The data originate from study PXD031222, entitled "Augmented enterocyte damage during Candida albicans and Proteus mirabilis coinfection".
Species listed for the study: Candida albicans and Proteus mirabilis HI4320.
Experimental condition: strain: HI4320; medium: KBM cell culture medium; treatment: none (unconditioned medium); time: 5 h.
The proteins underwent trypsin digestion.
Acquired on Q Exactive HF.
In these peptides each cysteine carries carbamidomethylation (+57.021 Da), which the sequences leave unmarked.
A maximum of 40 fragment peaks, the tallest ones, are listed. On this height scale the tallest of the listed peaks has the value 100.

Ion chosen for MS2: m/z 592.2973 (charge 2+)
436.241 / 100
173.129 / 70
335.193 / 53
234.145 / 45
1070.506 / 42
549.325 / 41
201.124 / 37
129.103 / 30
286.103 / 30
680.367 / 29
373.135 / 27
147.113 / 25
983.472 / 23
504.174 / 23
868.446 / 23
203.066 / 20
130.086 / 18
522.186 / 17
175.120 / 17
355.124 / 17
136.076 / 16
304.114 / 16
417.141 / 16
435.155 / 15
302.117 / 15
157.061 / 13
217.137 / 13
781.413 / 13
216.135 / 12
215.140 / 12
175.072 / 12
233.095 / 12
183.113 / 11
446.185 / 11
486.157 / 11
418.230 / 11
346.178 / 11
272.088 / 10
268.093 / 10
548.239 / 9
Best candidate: ISDSTMITTSK (prob. 99%)
Modified residues: none
Formula: C48H86N12O20S
Calculated mass: 1182.5802 Da
Bond coverage: 10 of 10
Precursor neutral mass: 1182.580 Da
Stretches of unproven order: none
Peaks accounted for: 129.103 -> y1-H2O, 130.086 -> y1-NH3, 147.113 -> y1, 173.129 -> a2, 175.072 -> internal-SD-CO, 183.113 -> b2-H2O, 201.124 -> b2, 203.066 -> internal-SD, 215.140 -> internal-IT, 216.135 -> y2-H2O, 233.095 -> internal-TM, 234.145 -> y2, 286.103 -> internal-DST-H2O, 304.114 -> internal-DST, 335.193 -> y3, 346.178 -> internal-TMI, 418.230 -> y4-H2O, 435.155 -> internal-DSTM, 436.241 -> y4, 549.325 -> y5, 680.367 -> y6, 781.413 -> y7, 868.446 -> y8, 983.472 -> y9, 1070.506 -> y10